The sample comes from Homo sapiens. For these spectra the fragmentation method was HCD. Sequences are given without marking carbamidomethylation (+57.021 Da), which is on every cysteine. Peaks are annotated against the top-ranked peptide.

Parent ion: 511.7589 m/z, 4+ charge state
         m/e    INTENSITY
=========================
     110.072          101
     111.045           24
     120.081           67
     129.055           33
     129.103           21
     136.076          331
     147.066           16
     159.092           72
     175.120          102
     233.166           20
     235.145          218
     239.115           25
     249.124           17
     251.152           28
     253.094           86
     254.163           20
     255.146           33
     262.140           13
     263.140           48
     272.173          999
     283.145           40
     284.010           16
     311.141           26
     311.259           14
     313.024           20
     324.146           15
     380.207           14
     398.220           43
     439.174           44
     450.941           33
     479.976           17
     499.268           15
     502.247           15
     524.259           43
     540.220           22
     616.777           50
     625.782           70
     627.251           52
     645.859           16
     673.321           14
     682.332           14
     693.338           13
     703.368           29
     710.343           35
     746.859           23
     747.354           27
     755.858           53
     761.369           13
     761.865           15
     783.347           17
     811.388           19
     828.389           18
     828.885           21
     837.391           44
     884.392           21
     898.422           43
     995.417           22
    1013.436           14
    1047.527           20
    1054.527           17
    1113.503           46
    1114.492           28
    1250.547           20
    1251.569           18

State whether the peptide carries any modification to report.
Modifications to report: none.

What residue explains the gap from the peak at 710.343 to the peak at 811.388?
They sit 101.045 apart, and that matches threonine (T) (residue mass 101.048).

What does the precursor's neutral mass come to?
Result 2043.006 Da; calc: (m/z − 1.00728) × 4.

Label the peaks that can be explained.
H immonium 110.072, F immonium 120.081, Y immonium 136.076, W immonium 159.092, y_1 175.120, a_2 235.145, int. HT 239.115, int. LH 251.152, int. HD 253.094, y_2-H2O 254.163, y_2-NH3 255.146, b_2 263.140, y_2 272.173, int. YF-CO 283.145, int. YF 311.141, int. WH 324.146, int. FLH 398.220, int. WHD 439.174, int. FLHT 499.268, y_4 524.259, int. TWHD 540.220, y_5 710.343, y_13 2+ 761.369, y_13 2+ iso1 761.865, y_6 811.388, y_7 898.422, b_9 1047.527

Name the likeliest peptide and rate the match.
VYFLHTQTGVSTWHDPR
P(correct): 99%
Close rivals: none in contention

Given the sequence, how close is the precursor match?
Theory gives m/z 511.7563; the error is then +5.0 ppm.